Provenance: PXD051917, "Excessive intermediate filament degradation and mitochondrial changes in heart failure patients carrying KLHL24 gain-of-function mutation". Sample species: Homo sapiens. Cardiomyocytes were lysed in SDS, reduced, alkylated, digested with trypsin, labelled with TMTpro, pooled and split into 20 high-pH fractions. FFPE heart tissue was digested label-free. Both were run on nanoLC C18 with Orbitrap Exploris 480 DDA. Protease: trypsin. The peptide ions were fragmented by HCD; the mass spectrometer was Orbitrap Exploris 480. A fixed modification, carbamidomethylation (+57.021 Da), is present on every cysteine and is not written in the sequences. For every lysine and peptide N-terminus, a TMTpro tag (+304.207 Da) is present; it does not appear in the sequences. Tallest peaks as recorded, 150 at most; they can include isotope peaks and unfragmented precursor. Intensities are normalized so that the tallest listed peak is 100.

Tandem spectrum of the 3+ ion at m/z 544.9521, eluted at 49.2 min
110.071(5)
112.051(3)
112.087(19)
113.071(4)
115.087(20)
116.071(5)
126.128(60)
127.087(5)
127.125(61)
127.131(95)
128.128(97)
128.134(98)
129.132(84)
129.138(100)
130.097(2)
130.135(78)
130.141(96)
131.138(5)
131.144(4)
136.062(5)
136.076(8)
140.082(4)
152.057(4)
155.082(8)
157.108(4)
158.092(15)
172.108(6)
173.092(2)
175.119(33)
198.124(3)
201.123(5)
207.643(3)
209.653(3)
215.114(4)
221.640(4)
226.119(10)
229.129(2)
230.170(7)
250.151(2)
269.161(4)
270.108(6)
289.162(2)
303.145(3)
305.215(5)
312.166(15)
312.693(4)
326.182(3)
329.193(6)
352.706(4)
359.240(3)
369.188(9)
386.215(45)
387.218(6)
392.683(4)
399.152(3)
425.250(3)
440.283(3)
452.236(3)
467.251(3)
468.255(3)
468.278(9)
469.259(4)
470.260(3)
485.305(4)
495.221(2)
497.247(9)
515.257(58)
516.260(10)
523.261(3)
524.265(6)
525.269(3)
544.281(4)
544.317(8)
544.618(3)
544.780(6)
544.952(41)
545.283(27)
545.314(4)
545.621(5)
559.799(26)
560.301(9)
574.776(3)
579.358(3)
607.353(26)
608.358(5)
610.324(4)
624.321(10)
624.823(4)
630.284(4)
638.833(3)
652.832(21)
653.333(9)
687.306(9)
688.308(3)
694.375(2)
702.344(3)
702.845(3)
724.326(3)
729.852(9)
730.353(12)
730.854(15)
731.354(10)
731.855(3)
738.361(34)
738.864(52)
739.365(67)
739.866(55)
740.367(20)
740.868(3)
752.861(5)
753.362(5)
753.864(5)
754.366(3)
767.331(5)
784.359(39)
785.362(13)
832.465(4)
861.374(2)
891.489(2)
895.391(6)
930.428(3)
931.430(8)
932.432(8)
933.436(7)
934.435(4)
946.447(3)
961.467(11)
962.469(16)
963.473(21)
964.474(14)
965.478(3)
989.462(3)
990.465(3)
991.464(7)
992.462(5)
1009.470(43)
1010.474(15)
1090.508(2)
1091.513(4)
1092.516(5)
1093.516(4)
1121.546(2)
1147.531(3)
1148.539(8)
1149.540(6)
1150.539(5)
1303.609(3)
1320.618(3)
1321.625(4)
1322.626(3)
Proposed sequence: YRPQPGDEGPGR
Confidence: 99%
Modifications: only the fixed ones
Molecular formula: C64[13C]7H110N20[15N]2O22
Mass error: +0.3 ppm
Explained intensity: 70%
Bond coverage: 9 of 11
Neutral mass: 1631.834 Da
Fragment ions: 175.119 (y1); 329.193 (y3); 386.215 (y4); 515.257 (y5); 630.284 (y6); 687.306 (y7); 784.359 (y8); 392.683 (y8(2+)); 1009.470 (y10); 468.278 (b1); 312.693 (b2(2+)); 425.250 (b4(2+)); 559.799 (b7(2+)); 624.321 (b8(2+)); 652.832 (b9(2+)); 157.108 (y1-18); 158.092 (y1-17); 215.114 (y2-17); 312.166 (y3-17); 369.188 (y4-17); 497.247 (y5-18); 767.331 (y8-17); 895.391 (y9-17); 991.464 (y10-18); 1148.539 (y11-17); 574.776 (y11-17(2+)); 607.353 (b2-17); 352.706 (b3-17(2+)); 832.465 (b4-17); 440.283 (a1); 544.952 (p(3+)); 127.087 (int(PG-28)); 155.082 (int(PG)); 198.124 (int(PQ-28)); 226.119 (int(PQ)); 270.108 (int(PGD)); 399.152 (int(PGDE)); 495.221 (int(PQPGD)); 112.087 (imm R-17); 136.076 (imm Y); 305.215 (cleaved tag); 126.128 (tag reporter); 127.125 (tag reporter); 127.131 (tag reporter); 128.128 (tag reporter); 128.134 (tag reporter); 129.132 (tag reporter); 129.138 (tag reporter); 130.135 (tag reporter); 130.141 (tag reporter); 131.138 (tag reporter); 131.144 (tag reporter); 387.218 (y4 M+1); 516.260 (y5 M+1); 545.283 (p(3+) M+1); 545.621 (p(3+) M+2); 560.301 (b7(2+) M+1); 608.358 (b2-17 M+1); 624.823 (b8(2+) M+1); 653.333 (b9(2+) M+1); 688.308 (y7 M+1); 785.362 (y8 M+1); 992.462 (y10-18 M+1); 1010.474 (y10 M+1); 1149.540 (y11-17 M+1); 1150.539 (y11-17 M+2)